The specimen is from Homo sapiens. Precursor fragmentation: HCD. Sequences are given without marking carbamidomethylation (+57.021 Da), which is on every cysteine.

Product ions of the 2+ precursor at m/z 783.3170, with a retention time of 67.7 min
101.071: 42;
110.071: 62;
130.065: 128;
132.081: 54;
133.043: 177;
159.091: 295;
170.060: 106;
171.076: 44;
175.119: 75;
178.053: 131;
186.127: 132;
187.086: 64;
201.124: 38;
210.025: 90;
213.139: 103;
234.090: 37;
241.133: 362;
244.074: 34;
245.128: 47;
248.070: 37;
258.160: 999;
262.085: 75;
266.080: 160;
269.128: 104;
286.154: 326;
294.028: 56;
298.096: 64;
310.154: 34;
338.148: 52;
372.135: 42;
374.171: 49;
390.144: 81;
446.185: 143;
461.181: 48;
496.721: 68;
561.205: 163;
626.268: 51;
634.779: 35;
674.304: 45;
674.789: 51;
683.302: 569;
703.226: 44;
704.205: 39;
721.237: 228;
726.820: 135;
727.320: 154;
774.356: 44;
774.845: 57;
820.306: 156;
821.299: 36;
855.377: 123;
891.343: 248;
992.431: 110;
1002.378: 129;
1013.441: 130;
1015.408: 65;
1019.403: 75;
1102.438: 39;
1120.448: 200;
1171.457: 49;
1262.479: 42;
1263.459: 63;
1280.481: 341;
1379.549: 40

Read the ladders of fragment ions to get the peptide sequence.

A precursor at m/z 783.3170 with charge 2+ means a neutral mass of 1564.619 Da.

y ions read from the C-terminal end; the starting point is water plus a proton (19.018):
y2 266.080: +247.062 = a gap that could be C(+57.02) + S
y? 561.205: +295.125 = a stretch of undetermined residues
y? 721.237: +160.032 = C(+57.02)
y? 820.306: +99.069 = V
y? 891.343: +71.037 = A
y? 1019.403: +128.060 = Q
y? 1120.448: +101.045 = T
y? 1280.481: +160.033 = C(+57.02)
y? 1379.549: +99.068 = V
From the end of the y ladder to the whole peptide (MH+): 186.08 = W

b ladder as read from the N-terminus, with a proton (1.007) as the base:
b2 286.154: +285.147 = a gap that could be E + R, or V + W
b3 446.185: +160.031 = C(+57.02)

Putting the steps together: WVCTQAVC[gap 295.125][gap 247.062]. This is not a full sequence.

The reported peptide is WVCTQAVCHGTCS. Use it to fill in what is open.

295.125 = HGT (calculated 295.128)
247.062 = C(+57.02)S (calculated 247.063)
Peptide mass: 1564.622 Da (calculated).

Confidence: 99%
Peaks accounted for: 266.080 [y2]; 561.205 [y5]; 721.237 [y6]; 820.306 [y7]; 891.343 [y8]; 1019.403 [y9]; 1120.448 [y10]; 1280.481 [y11]; 1379.549 [y12]; 286.154 [b2]; 446.185 [b3]; 248.070 [y2-18]; 703.226 [y6-18]; 1002.378 [y9-17]; 1102.438 [y10-18]; 1262.479 [y11-18]; 1263.459 [y11-17]; 258.160 [a2]; 234.090 [internal CT-28]; 244.074 [internal CT-18]; 262.085 [internal CT]; 298.096 [internal CH]; 372.135 [internal CTQ-18]; 390.144 [internal CTQ]; 461.181 [internal CTQA]; 101.071 [Q immonium]; 110.071 [H immonium]; 133.043 [C(cam) immonium]; 159.091 [W immonium]